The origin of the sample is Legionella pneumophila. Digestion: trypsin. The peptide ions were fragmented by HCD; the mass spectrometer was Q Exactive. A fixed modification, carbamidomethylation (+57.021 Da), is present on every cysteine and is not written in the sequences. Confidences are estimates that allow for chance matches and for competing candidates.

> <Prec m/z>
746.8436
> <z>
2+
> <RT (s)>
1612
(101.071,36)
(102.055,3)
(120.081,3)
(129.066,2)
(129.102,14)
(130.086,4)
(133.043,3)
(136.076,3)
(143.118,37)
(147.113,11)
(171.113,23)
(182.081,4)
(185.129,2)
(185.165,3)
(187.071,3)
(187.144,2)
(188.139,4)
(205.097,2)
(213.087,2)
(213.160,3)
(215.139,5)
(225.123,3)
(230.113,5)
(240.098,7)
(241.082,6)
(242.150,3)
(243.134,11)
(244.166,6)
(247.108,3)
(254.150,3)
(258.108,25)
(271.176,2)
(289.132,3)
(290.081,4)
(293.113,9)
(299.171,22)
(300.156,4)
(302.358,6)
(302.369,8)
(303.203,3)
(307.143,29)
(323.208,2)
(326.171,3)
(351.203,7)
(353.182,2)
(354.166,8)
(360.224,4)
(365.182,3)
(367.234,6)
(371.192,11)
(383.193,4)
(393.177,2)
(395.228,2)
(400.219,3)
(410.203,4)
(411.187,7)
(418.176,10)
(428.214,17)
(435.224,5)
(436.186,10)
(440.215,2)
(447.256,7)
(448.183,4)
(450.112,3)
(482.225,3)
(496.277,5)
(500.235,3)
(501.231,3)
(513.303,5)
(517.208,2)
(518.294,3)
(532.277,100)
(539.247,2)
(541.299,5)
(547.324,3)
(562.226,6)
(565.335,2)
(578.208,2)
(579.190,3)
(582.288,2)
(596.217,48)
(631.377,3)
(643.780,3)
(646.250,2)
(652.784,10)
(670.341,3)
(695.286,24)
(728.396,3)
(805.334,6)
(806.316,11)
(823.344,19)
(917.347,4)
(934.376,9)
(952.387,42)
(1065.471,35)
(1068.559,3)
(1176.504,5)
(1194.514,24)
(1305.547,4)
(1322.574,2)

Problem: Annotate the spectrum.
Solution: 101.071 (imm(Q)); 102.055 (imm(E)); 129.102 (y1-H2O); 130.086 (y1-NH3); 133.043 (imm(C(cam))); 143.118 (a2); 147.113 (y1); 171.113 (b2); 215.139 (int(EL-CO)); 225.123 (int(EL-H2O)); 230.113 (int(QE-CO)); 240.098 (int(QE-H2O)); 242.150 (int(LQ)); 243.134 (int(EL)); 258.108 (int(QE)); 271.176 (a3); 289.132 (y2-H2O); 290.081 (int(CE)); 299.171 (b3); 307.143 (y2); 353.182 (int(LQE-H2O)); 371.192 (int(LQE)); 400.219 (a4); 410.203 (b4-H2O); 411.187 (b4-NH3); 418.176 (y3-H2O); 428.214 (b4); 436.186 (y3); 450.112 (int(CEC)); 500.235 (int(QELE)); 513.303 (a5); 517.208 (int(EQVC)); 541.299 (b5); 578.208 (y4-H2O); 579.190 (y4-NH3); 596.217 (y4); 652.784 (y10-H2O^2+); 670.341 (b6); 695.286 (y5); 805.334 (y6-H2O); 806.316 (y6-NH3); 823.344 (y6); 934.376 (y7-H2O); 952.387 (y7); 1065.471 (y8); 1176.504 (y9-H2O); 1194.514 (y9); 1305.547 (y10-NH3); 1322.574 (y10)

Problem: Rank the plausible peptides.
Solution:
1. GLQELEQVCECK | confident, 99%

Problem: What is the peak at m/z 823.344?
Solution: At m/z 823.344 the ion is y6, which denotes the last 6 residues (QVCECK), charge 1+.

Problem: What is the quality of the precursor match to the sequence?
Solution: Expected m/z 746.8422; deviation +1.9 ppm.